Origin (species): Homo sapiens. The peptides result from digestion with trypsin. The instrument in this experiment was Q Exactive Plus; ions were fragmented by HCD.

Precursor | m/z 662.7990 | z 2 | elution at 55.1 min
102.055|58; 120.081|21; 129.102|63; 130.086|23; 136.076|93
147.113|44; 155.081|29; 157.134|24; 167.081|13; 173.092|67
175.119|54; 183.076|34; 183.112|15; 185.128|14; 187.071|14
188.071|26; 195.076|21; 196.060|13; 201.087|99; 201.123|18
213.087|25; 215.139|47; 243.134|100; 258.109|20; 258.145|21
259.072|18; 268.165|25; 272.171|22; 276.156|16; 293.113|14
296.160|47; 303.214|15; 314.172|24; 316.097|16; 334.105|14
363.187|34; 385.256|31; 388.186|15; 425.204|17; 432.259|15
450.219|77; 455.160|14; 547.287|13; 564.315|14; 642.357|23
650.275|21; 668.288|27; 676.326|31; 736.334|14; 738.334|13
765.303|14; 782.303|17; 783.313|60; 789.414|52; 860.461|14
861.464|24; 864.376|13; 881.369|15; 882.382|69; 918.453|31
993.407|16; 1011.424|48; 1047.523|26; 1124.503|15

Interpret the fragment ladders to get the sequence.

A precursor at m/z 662.7990 with charge 2+ means a neutral mass of 1323.583 Da.

y series read C-terminus first; origin at water plus a proton (19.018):
y1 147.113: +128.095 = K
y2 276.156: +129.043 = E
y3 363.187: +87.031 = S
y4 450.219: +87.032 = S
y? 668.288: +218.069 = possibly A + M(+15.99), or M + S (order not shown)
y? 783.313: +115.025 = D
y? 882.382: +99.069 = V
y? 1011.424: +129.042 = E
y? 1124.503: +113.079 = L/I
How far from the last y ion to MH+? 200.09 = possibly A + E (order not shown)

Stepping through the b ions from the N-terminus, beginning from a proton (1.007):
b2 201.087: +200.080 = possibly A + E (order not shown)
b3 314.172: +113.085 = L/I

Combined: <200.080>LEVD<218.069>SSEK. These steps give only the mass of each gap. I and L are not distinguished.

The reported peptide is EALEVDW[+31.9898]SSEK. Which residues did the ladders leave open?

Gap 200.080 -> EA (200.080)
Gap 218.069 -> W[+31.9898] (218.069)
Its calculated mass is 1323.583 Da, and the precursor gives 1323.583.

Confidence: 0.90
Fragment matches: 243.134 = int. LE | 201.087 = b2 | 450.219 = y4 | 882.382 = y7 | 173.092 = a2 | 129.102 = y1-H2O | 783.313 = y6 | 102.055 = a1 | 1011.424 = y8 | 296.160 = b3-H2O | 215.139 = int. LE-CO | 147.113 = y1 | 183.076 = b2-H2O | 363.187 = y3 | 668.288 = y5 | 157.134 = int. AL-CO | 314.172 = b3 | 130.086 = y1-NH3 | 258.145 = y2-H2O | 650.275 = y5-H2O | 425.204 = b4-H2O | 993.407 = y8-H2O | 276.156 = y2 | 1124.503 = y9 | 334.105 = int. DW[+31.9898] | 185.128 = int. AL | 765.303 = y6-H2O | 864.376 = y7-H2O